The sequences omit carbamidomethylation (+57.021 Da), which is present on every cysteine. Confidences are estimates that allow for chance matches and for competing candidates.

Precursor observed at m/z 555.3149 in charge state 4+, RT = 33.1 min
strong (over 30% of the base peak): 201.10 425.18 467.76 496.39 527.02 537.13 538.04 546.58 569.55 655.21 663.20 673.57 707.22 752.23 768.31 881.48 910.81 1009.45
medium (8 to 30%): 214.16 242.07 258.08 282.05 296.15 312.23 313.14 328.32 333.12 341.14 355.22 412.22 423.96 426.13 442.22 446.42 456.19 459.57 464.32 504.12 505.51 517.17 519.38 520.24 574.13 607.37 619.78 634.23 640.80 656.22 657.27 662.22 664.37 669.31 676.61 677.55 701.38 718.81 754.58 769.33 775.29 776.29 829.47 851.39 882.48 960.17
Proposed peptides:
  VTVVNK(+70.04)YPTHQIITELHR (prob. 80%)
  another sequence or form (prob. 20%)
Measured neutral mass: 2217.230 Da
Identified fragments: 312.23 (y2), 425.18 (y3), 655.21 (y5), 328.32 (y5(2+)), 768.31 (y6), 881.48 (y7), 1009.45 (y8), 754.58 (y12(2+)), 569.55 (y13(3+)), 910.81 (y14(2+)), 960.17 (y15(2+)), 673.57 (y16(3+)), 707.22 (y17(3+)), 201.10 (b2), 669.31 (b11(2+)), 282.05 (b3-H2O), 656.22 (y5 13C), 769.33 (y6 13C), 882.48 (y7 13C)

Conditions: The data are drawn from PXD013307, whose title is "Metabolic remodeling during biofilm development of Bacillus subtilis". The sample was prepared from Bacillus subtilis subsp. subtilis NCIB 3610 = ATCC 6051 = DSM 10. Sample details: strain: NCIB 3610; material: pellicle biofilm cells; time: 28 h. The proteins were cleaved with trypsin. Fragmentation technique: HCD. Fragment m/z values are accurate only to about 0.5.